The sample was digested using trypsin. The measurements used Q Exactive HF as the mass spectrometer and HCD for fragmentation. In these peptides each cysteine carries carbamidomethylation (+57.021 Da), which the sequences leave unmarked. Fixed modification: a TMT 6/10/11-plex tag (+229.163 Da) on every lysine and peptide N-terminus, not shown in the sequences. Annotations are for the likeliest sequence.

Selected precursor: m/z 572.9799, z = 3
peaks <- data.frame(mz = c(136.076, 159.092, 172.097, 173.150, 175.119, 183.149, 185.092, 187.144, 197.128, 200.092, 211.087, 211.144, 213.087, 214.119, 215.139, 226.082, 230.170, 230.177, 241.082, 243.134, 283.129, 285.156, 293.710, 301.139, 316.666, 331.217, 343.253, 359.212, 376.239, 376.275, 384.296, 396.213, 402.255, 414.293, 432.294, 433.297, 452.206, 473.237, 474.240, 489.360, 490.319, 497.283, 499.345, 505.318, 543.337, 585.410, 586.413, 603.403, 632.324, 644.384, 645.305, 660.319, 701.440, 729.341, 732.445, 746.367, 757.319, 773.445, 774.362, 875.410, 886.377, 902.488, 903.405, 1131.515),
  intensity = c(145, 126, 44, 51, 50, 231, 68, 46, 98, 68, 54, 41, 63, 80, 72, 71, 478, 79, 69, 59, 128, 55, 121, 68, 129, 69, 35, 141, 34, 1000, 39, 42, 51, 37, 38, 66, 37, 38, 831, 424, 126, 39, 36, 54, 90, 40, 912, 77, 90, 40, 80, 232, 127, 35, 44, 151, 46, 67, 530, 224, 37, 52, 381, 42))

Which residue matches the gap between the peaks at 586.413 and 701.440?
Gap 115.027: aspartate (D), residue mass 115.027.

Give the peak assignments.
immonium W: 159.092
internal PI-28: 183.149
internal DP-28: 185.092
internal PI: 211.144
internal DP: 213.087
internal EI-28: 215.139
cleaved tag: 230.170
internal EI: 243.134
y3(2+): 293.710
a1: 331.217
b1: 359.212
y1: 376.275
b2: 474.240
y2: 489.360
y3: 586.413
a3: 632.324
b3: 660.319
y4: 701.440
a4: 746.367
b4: 774.362
a5: 875.410
b5-17: 886.377
b5: 903.405
b7: 1131.515

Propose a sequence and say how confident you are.
EDWNEIDPIK 0.99

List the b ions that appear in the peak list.
b1, b2, b3, b4, b5 and b7.

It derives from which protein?
Polypeptide N-acetylgalactosaminyltransferase 2 (GALNT2, Q10471), residues 43 to 52.